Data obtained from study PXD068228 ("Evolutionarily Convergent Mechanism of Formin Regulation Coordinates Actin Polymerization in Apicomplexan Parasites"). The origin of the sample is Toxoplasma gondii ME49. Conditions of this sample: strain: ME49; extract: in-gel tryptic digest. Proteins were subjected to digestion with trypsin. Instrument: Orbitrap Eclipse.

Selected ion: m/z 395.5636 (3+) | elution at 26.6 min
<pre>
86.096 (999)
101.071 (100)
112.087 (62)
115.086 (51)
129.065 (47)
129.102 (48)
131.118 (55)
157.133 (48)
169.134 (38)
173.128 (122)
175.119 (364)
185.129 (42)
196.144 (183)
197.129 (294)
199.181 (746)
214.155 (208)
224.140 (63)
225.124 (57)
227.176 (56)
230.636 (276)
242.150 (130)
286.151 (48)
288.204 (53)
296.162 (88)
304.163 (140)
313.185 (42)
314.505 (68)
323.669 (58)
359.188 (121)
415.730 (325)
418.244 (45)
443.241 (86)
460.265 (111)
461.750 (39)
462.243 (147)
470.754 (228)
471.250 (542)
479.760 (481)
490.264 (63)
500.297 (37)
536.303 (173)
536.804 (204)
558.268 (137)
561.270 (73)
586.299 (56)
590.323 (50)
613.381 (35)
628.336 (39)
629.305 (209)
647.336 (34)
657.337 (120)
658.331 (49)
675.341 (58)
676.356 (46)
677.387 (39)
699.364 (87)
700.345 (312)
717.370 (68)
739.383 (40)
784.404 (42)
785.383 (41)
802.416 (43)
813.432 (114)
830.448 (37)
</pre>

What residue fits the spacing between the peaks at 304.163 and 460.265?
Measured gap 156.102 versus residue mass 156.101: a match to arginine (R).

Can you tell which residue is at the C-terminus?
R, arginine.

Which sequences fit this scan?
LIQLAADRER
Confidence: very strong

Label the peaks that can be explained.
{"86.096": "immonium L/I", "101.071": "immonium Q", "112.087": "immonium R-NH3", "157.133": "LA-CO internal", "175.119": "y1", "185.129": "LA internal", "199.181": "a2", "214.155": "IQ-CO internal", "227.176": "b2", "230.636": "y3(2+)", "242.150": "IQ internal", "286.151": "y2-H2O", "304.163": "y2", "323.669": "y5(2+)", "359.188": "y6(2+)", "415.730": "y7(2+)", "443.241": "y3-NH3", "460.265": "y3", "470.754": "y8-H2O(2+)", "471.250": "y8-NH3(2+)", "479.760": "y8(2+)", "536.303": "y9(2+)", "536.804": "y9(2+) M+1", "558.268": "y4-NH3", "629.305": "y5-NH3", "699.364": "y6-H2O", "700.345": "y6-NH3", "717.370": "y6", "813.432": "y7-NH3", "830.448": "y7"}

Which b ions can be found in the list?
b2.

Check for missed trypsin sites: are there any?
Yes, 1; the enzyme did not cut after R8.